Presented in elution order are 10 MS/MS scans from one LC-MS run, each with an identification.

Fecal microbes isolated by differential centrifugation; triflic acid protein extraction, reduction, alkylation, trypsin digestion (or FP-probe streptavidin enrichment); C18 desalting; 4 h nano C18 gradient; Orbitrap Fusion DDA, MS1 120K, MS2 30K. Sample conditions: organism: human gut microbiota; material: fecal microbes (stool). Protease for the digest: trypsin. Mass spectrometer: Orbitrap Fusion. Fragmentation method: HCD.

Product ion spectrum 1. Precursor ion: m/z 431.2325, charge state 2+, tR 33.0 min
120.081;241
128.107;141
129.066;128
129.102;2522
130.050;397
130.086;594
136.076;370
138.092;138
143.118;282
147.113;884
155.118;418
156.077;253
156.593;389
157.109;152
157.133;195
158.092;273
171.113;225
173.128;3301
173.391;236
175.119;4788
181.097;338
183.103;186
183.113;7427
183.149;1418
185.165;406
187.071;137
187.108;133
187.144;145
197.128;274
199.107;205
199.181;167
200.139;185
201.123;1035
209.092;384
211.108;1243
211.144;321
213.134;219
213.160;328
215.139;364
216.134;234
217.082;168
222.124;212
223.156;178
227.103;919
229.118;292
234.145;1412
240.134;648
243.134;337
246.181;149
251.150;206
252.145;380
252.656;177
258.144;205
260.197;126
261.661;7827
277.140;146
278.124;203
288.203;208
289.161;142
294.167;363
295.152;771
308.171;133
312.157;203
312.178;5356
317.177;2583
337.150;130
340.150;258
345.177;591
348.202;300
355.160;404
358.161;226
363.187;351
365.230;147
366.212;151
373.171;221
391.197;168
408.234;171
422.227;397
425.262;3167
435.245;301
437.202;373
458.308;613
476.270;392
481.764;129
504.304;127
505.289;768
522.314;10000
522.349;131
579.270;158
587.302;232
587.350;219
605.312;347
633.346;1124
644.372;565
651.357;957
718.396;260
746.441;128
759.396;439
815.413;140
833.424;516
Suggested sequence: [Gln->pyro-Glu]-QVEPLHR, probability 0.99
Precursor error: -0.0 ppm; Stretches of unproven order: Q1-V2
Peak assignments: 522.314 (y4); 261.661 (y4 2+); 183.113 (a2); 312.178 (y2); 175.119 (y1); 425.262 (y3); 317.177 (y5-H2O 2+); 183.149 (int(PL-CO)); 211.108 (b2); 633.346 (y5-H2O); 201.123 (int(VE-CO)); 651.357 (y5); 227.103 (int(EP)); 295.152 (y2-NH3); 505.289 (y4-NH3); 422.227 (p-H2O 2+); 209.092 (int(EP-H2O)); 437.202 (b4); 294.167 (y2-H2O); 211.144 (int(PL)); 348.202 (int(PLH)); 229.118 (int(VE)); 158.092 (y1-NH3); 340.150 (b3); 251.150 (int(LH)); 199.107 (int(EP-CO)); 312.157 (a3); 223.156 (int(LH-CO)); 408.234 (y3-NH3); 157.109 (y1-H2O); 504.304 (y4-H2O)
Likely interfering peptide: TDGEGILR (2+), giving 217.082 (b2); 288.203 (y2); 458.308 (y4); 587.350 (y5); 644.372 (y6); 759.396 (y7)

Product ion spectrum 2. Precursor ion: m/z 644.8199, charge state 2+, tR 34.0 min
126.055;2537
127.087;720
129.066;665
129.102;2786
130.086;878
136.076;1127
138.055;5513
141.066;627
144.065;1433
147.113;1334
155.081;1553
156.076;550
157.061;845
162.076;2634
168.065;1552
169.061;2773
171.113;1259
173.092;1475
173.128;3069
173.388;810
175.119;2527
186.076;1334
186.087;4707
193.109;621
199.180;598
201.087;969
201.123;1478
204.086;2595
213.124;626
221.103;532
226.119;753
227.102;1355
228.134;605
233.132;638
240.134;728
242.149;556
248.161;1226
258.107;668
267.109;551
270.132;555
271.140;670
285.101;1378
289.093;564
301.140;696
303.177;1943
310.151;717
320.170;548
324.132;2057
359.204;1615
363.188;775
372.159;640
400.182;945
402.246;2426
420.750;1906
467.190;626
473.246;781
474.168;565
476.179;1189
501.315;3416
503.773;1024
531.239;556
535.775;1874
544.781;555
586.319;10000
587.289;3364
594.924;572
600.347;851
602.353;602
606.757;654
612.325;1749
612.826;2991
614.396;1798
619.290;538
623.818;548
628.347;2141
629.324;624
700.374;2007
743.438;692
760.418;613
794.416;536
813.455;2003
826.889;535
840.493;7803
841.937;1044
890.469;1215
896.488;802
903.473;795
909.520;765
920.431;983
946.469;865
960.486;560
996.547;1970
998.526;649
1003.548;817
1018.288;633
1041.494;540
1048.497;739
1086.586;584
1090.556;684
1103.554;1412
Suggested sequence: AEQM[Oxidation]LINNPSR, probability 0.90
Precursor error: +0.9 ppm; Stretches of unproven order: A1-E2, P9-S10
Peak assignments: 587.289 (y5); 175.119 (y1); 700.374 (y6); 813.455 (y7); 535.775 (y9-H2O 2+); 359.204 (y3); 173.092 (a2); 476.179 (b4); 201.087 (b2); 896.488 (y8-CH4SO); 473.246 (y4); 960.486 (y8); 544.781 (y9 2+)

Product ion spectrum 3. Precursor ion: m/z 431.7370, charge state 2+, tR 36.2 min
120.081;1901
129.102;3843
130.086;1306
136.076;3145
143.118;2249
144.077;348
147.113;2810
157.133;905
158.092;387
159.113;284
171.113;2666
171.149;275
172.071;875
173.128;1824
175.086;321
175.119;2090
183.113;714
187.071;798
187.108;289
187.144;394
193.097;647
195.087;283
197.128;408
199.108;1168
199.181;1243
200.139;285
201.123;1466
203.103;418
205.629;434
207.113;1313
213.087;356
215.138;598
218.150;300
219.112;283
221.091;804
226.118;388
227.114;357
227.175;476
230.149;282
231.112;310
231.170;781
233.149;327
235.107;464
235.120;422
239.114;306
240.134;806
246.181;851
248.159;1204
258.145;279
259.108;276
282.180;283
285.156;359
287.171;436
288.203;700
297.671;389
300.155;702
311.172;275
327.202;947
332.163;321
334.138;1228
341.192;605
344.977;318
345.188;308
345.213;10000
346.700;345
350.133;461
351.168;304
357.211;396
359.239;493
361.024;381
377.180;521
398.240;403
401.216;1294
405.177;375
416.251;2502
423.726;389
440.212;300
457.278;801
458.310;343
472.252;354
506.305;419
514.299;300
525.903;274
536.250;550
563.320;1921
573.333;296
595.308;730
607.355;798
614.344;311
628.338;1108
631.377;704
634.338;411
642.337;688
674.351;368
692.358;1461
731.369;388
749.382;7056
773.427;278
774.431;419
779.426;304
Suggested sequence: LGEFAPTK, probability 0.99
Precursor error: -0.2 ppm; Stretches of unproven order: none
Peak assignments: 345.213 (y3); 749.382 (y7); 129.102 (y1-H2O); 147.113 (y1); 171.113 (b2); 416.251 (y4); 143.118 (a2); 563.320 (y5); 120.081 (imm. F); 692.358 (y6); 130.086 (y1-NH3); 334.138 (int(GEF)); 248.159 (y2); 199.108 (int(PT)); 327.202 (y3-H2O); 187.071 (int(GE)); 300.155 (b3); 398.240 (y4-H2O); 731.369 (y7-H2O); 405.177 (int(GEFA)); 674.351 (y6-H2O); 219.112 (int(FA)); 230.149 (y2-H2O)

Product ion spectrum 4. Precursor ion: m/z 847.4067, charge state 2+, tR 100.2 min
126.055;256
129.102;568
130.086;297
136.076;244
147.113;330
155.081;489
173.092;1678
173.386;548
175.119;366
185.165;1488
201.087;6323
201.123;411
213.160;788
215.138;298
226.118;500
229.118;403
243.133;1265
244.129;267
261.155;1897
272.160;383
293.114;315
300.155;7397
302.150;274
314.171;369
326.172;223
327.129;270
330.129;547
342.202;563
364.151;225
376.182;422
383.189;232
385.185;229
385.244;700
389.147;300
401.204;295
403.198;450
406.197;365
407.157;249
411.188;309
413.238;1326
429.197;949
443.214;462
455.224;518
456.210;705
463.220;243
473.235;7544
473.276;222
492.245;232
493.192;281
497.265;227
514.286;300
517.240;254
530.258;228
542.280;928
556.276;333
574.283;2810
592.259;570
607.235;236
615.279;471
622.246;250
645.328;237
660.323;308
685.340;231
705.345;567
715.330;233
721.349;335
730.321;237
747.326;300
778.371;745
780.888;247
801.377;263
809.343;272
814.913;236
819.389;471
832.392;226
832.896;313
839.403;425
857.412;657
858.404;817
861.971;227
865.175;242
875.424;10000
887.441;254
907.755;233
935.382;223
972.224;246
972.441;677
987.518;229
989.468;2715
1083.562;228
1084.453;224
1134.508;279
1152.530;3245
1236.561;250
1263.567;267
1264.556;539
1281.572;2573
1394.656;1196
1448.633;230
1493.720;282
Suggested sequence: AEVIEYNPGFTPDNK, probability 0.99
Precursor error: -0.4 ppm; Stretches of unproven order: A1-E2
Peak assignments: 875.424 (y8); 473.235 (y4); 300.155 (b3); 201.087 (b2); 1152.530 (y10); 574.283 (y5); 989.468 (y9); 1281.572 (y11); 261.155 (y2); 173.092 (a2); 185.165 (int(VI-CO)); 413.238 (b4); 243.133 (int(IE)); 1394.656 (y12); 542.280 (b5); 858.404 (y8-NH3); 213.160 (int(VI)); 778.371 (y7); 456.210 (y4-NH3); 385.244 (a4); 972.441 (y9-NH3); 857.412 (y8-H2O); 129.102 (y1-H2O); 705.345 (b6); 342.202 (int(EVI)); 1264.556 (y11-NH3); 455.224 (y4-H2O); 155.081 (int(PG)); 615.279 (int(PGFTPD)); 819.389 (b7); 403.198 (int(PGFT)); 376.182 (y3); 201.123 (int(EV-CO)); 229.118 (int(EV)); 272.160 (a3); 406.197 (int(IEY)); 721.349 (y6); 556.276 (y5-H2O); 147.113 (y1); 293.114 (int(EY)); 389.147 (int(EYN-H2O)); 514.286 (a5); 215.138 (int(IE-CO)); 130.086 (y1-NH3); 1493.720 (y13); 302.150 (int(PGF)); 327.129 (int(PDN)); 1263.567 (y11-H2O); 244.129 (y2-NH3); 801.377 (b7-H2O); 407.157 (int(EYN)); 136.076 (imm. Y)

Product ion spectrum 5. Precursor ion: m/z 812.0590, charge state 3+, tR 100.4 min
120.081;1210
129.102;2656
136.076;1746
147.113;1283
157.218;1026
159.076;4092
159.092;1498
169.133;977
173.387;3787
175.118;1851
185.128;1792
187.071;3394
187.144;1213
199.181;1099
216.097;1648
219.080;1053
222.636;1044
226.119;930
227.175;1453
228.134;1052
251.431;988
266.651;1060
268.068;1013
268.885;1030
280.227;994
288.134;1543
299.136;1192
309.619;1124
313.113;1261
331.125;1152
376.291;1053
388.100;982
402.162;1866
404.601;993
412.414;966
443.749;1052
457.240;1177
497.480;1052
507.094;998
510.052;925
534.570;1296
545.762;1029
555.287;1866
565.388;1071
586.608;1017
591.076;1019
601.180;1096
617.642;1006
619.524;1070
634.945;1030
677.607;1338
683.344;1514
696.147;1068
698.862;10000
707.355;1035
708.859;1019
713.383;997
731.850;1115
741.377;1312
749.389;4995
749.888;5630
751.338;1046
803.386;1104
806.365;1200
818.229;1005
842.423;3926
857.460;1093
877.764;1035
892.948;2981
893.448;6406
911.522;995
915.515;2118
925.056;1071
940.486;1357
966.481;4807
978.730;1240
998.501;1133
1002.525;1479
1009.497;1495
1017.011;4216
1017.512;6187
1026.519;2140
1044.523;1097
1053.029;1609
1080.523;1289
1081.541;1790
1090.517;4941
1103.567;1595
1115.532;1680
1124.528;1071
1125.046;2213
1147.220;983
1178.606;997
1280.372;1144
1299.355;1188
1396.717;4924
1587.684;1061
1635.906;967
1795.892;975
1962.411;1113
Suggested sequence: DASGATFTWTPSSGKSAVQGPPER, probability 0.99
Precursor error: -0.4 ppm; Stretches of unproven order: D1-A2, S3-G4, P11-K15, S16-V18, G20-E23
Peak assignments: 698.862 (y14 2+); 1017.512 (y19 2+ M+1); 749.888 (y15 2+ M+1); 749.389 (y15 2+); 1396.717 (y14); 966.481 (y18 2+); 1017.011 (y19 2+); 159.076 (a2); 842.423 (y16 2+); 187.071 (b2); 892.948 (y17 2+); 402.162 (b5); 555.287 (y5); 175.118 (y1); 1115.532 (y22-H2O 2+); 216.097 (int(ASG)); 683.344 (y6); 159.092 (imm. W); 940.486 (y9); 313.113 (b4-H2O); 120.081 (imm. F); 457.240 (int(PSSGK)); 331.125 (b4)

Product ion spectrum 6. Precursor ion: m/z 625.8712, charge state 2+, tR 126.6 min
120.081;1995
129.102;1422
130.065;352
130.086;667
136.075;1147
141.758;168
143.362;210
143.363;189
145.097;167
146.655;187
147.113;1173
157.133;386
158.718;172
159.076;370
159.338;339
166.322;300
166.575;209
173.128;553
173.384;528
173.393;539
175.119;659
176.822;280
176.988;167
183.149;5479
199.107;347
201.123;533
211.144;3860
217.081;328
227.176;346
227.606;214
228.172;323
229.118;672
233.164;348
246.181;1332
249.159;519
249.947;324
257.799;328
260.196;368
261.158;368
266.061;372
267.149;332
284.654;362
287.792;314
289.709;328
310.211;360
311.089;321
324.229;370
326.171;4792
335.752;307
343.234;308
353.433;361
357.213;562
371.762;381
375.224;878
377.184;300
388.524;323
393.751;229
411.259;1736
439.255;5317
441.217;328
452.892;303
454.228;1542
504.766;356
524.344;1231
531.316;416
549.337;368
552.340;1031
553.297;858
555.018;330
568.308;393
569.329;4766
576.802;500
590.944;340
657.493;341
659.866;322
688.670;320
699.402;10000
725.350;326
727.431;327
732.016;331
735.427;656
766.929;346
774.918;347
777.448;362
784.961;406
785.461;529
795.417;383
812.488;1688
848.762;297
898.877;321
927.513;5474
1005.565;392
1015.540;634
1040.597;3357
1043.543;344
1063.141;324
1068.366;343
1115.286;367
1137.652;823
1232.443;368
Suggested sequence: LPIDIPAGVEVK, probability 0.99
Precursor error: -0.3 ppm; Stretches of unproven order: P6-A7
Peak assignments: 699.402 (y7); 183.149 (a2); 927.513 (y9); 439.255 (b4); 326.171 (int(PID)); 569.329 (y11 2+); 211.144 (b2); 1040.597 (y10); 411.259 (a4); 812.488 (y8); 454.228 (int(PAGVE)); 129.102 (y1-H2O); 246.181 (y2); 524.344 (a5); 147.113 (y1); 552.340 (b5); 375.224 (y3); 553.297 (int(PAGVEV)); 1137.652 (y11); 229.118 (int(ID)); 130.086 (y1-NH3); 357.213 (y3-H2O); 201.123 (int(ID-CO)); 531.316 (y5); 1005.565 (b10); 324.229 (b3); 777.448 (b8); 228.172 (y2-H2O)

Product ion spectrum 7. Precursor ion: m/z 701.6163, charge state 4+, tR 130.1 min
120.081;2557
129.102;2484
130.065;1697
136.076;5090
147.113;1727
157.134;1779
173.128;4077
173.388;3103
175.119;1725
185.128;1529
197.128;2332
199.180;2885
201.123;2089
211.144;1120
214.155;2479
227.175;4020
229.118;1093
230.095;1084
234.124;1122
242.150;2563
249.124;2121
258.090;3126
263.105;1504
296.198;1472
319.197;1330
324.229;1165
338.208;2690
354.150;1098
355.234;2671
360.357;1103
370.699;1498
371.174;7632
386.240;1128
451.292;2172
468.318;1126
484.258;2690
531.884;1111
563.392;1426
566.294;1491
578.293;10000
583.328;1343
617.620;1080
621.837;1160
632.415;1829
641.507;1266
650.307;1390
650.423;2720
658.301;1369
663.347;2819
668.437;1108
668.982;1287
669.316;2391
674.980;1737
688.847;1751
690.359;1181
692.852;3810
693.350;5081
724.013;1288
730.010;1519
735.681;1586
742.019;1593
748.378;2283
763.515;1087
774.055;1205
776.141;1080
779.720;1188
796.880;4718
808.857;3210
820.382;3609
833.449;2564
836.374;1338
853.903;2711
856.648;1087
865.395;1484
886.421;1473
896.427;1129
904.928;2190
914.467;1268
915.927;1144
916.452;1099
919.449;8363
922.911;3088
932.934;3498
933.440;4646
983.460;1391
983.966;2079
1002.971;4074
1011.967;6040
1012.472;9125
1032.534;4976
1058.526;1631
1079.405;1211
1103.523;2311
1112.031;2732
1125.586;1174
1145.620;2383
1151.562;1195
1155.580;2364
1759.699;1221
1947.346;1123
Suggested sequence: QLLLLSLGTGTNSEFDKTHTAQETAK, probability 0.99
Precursor error: -1.4 ppm; Stretches of unproven order: Q1-L2, G10-T11, S13-E14, F15-H19, T20-E23, T24-A25
Peak assignments: 1012.472 (y19 2+ M+1); 1011.967 (y19 2+); 796.880 (y14 2+); 933.440 (y17 2+ M+1); 1002.971 (y19-H2O 2+); 932.934 (y17 2+); 1112.031 (y21 2+); 650.423 (b6-H2O); 853.903 (y15 2+); 338.208 (b3-NH3); 355.234 (b3); 242.150 (b2); 120.081 (imm. F); 129.102 (y1-H2O); 214.155 (a2); 1103.523 (y21-NH3 2+); 748.378 (y7); 451.292 (b4-NH3); 201.123 (y2-NH3); 983.966 (y18 2+ M+1); 688.847 (y12 2+); 674.980 (y19 3+); 147.113 (y1); 563.392 (b5-H2O); 983.460 (y18 2+); 319.197 (y3); 468.318 (b4); 668.437 (b6); 763.515 (b7-H2O)
Likely interfering peptide: C[Carbamidomethyl]PLLVDSEGWVK (2+), giving 258.090 (b2); 371.174 (b3); 484.258 (b4); 583.328 (b5); 820.382 (y7); 919.449 (y8); 1032.534 (y9); 1145.620 (y10)

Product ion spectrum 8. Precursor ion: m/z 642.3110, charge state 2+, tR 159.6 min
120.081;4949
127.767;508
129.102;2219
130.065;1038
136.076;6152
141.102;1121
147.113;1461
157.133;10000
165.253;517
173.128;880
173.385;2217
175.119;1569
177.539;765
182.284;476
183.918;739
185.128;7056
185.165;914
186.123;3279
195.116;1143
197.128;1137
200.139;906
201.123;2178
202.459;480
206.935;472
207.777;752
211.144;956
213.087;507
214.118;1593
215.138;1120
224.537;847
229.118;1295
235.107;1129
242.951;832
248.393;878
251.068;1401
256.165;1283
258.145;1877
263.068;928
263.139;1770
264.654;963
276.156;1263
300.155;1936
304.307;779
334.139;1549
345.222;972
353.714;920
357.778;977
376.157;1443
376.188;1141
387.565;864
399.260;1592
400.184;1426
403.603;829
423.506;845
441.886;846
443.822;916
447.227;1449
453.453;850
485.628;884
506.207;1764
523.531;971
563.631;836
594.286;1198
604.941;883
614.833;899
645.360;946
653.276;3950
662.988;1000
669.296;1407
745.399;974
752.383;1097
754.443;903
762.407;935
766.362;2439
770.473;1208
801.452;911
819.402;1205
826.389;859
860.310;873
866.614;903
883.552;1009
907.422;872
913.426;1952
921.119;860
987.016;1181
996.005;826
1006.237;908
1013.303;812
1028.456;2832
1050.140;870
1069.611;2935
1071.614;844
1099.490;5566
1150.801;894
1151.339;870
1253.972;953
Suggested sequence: ALADFLFDDEK, probability 0.99
Precursor error: -0.5 ppm; Stretches of unproven order: A1-L2
Peak assignments: 157.133 (a2); 185.128 (b2); 1099.490 (y9); 120.081 (imm. F); 653.276 (y5); 1028.456 (y8); 766.362 (y6); 129.102 (y1-H2O); 913.426 (y7); 300.155 (int(LAD)); 258.145 (y2-H2O); 506.207 (y4); 334.139 (int(ADF)); 147.113 (y1); 447.227 (int(LADF)); 256.165 (b3); 276.156 (y2); 376.188 (int(DFL))

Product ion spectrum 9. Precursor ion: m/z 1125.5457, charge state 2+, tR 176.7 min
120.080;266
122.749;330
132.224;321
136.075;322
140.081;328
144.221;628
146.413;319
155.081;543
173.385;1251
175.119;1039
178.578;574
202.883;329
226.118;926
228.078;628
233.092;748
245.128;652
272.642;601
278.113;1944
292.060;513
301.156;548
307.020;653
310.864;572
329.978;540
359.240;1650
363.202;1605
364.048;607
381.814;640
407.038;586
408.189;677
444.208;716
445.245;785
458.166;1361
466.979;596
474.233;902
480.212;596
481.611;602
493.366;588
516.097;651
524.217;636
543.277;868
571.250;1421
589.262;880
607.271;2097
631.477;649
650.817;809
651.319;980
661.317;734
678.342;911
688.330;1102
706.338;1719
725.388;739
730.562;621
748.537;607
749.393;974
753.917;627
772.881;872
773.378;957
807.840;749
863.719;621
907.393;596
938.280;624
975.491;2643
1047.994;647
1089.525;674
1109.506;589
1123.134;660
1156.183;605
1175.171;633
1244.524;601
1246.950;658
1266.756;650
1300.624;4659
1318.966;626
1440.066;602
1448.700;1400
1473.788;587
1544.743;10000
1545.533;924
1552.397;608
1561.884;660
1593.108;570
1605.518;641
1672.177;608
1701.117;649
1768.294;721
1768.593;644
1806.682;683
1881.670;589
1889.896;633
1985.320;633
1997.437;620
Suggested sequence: YGGLTDVPFPNNPEFQDLAR, probability 0.90
Precursor error: +0.7 ppm; Stretches of unproven order: Y1-G3, L4-D6, P8-F9, P10-N11, P13-E14, F15-D17, L18-A19
Peak assignments: 1544.743 (y13); 1300.624 (y11); 975.491 (y8); 607.271 (b6); 278.113 (b3); 706.338 (b7); 359.240 (y3); 688.330 (b7-H2O); 175.119 (y1); 651.319 (y11 2+ M+1); 749.393 (y6); 773.378 (y13 2+ M+1); 678.342 (a7); 474.233 (b5-H2O); 589.262 (b6-H2O); 772.881 (y13 2+); 650.817 (y11 2+); 1089.525 (y9); 136.075 (imm. Y); 120.080 (imm. F)

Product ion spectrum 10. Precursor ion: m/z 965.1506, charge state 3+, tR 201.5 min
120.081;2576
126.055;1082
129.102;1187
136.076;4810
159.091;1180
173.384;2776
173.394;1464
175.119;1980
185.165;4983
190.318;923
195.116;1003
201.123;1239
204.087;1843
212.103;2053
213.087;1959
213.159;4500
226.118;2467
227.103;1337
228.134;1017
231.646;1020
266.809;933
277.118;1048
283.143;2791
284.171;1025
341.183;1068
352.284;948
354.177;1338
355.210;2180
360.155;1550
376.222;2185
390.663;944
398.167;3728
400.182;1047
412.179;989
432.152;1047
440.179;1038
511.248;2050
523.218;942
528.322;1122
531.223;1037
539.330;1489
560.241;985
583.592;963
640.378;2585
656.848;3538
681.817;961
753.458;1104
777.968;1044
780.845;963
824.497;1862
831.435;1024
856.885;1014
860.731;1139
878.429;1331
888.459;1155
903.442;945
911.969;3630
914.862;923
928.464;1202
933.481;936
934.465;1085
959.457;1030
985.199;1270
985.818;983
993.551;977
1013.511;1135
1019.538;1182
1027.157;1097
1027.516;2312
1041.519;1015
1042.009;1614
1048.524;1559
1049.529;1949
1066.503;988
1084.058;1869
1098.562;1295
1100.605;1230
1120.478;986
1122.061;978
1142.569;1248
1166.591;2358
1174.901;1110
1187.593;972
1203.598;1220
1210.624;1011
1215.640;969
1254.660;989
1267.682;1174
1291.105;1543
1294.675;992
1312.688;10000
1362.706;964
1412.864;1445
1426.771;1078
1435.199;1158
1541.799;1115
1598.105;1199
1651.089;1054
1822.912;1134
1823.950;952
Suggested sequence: LVYFETFGNPNADLPDFEAITAIAHK, probability 0.90
Precursor error: -1.2 ppm; Stretches of unproven order: L1-V2, F4-N9, P10-L14, F17-E18, A22-I23, H25-K26
Peak assignments: 1312.688 (y12); 185.165 (a2); 136.076 (imm. Y); 213.159 (b2); 398.167 (int(PNAD)); 911.969 (y17 2+); 656.848 (y12 2+); 640.378 (y6); 120.081 (imm. F); 376.222 (b3); 355.210 (y3); 511.248 (int(PNADL)); 824.497 (y8); 360.155 (int(PDF)); 539.330 (y5); 1100.605 (y10); 129.102 (y1-H2O); 753.458 (y7); 440.179 (int(YFE)); 284.171 (y2); 1294.675 (y12-H2O); 1215.640 (y11)